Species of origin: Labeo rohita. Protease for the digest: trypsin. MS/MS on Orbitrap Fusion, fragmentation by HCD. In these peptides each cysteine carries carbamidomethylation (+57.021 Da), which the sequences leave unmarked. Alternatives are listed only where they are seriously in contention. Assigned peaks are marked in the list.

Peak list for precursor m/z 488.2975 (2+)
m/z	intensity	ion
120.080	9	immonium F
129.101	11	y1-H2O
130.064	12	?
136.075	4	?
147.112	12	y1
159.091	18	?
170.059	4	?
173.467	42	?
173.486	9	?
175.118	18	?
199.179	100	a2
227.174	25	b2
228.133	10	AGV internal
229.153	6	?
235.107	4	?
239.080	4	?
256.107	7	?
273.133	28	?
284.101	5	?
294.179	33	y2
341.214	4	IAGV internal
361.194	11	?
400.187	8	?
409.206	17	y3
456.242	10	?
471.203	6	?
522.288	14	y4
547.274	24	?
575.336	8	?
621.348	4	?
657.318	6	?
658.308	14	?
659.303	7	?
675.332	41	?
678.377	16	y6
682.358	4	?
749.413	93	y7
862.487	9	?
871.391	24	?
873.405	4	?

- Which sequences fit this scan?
  LIAGVLDFK, 0.99

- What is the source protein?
  Carnitine O-acetyltransferase (H4Q32_006985, A0ABQ8MEV8), residues 147 to 155; the same sequence is also encoded elsewhere (other genes: 5).

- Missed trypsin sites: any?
  Count: 0.

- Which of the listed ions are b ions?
  b2.